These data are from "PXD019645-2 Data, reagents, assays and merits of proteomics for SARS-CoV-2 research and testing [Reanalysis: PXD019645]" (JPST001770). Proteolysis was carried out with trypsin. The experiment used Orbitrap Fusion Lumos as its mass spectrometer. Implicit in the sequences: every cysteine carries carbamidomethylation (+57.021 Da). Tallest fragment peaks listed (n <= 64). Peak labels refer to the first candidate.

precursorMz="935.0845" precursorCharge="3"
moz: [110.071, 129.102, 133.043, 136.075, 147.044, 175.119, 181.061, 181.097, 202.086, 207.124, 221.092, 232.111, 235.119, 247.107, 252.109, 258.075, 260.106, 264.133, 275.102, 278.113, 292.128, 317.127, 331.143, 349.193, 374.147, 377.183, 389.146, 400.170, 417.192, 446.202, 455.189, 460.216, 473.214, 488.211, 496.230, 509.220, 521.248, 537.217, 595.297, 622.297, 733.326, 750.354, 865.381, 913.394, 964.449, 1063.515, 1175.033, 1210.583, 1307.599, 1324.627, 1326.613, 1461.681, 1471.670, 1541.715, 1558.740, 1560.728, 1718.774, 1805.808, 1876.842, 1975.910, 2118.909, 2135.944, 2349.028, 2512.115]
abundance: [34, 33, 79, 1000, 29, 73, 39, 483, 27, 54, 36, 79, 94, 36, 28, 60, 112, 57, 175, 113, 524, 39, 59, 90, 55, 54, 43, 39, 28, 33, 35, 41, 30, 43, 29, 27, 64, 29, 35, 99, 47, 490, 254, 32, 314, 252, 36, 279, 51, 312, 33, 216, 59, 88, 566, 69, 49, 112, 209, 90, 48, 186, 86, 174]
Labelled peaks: 175.119 is y1 | 521.248 is y4 | 622.297 is y5 | 750.354 is y6 | 865.381 is y7 | 964.449 is y8 | 1063.515 is y9 | 1210.583 is y10 | 1324.627 is y11 | 1461.681 is y12 | 1558.740 is y13 | 1718.774 is y14 | 1805.808 is y15 | 1876.842 is y16 | 1975.910 is y17 | 2135.944 is y18 | 2349.028 is y21 | 1175.033 is y21^2+ | 2512.115 is y22 | 292.128 is b2 | 455.189 is b3 | 417.192 is y3-NH3 | 733.326 is y6-NH3 | 1307.599 is y11-NH3 | 1541.715 is y13-NH3 | 2118.909 is y18-NH3 | 275.102 is b2-NH3 | 264.133 is a2 | 207.124 is int. PH-CO | 221.092 is int. YG | 232.111 is int. VC-CO | 235.119 is int. PH | 252.109 is int. HN | 260.106 is int. VC | 278.113 is int. YGG | 317.127 is int. GVC | 331.143 is int. CVA | 374.147 is int. GGVC | 377.183 is int. YGGV | 496.230 is int. PHNF | 595.297 is int. PHNFV | 110.071 is H immonium | 133.043 is C(cam) immonium | 136.075 is Y immonium
Match: YQYGGVCVASCPHNFVVDQTSCVR
Est. probability: 99%
Modifications: only the fixed ones; Molecular formula: C119H179N35O38S3; Monoisotopic mass: 2802.2312 Da; Share of listed intensity explained: 84%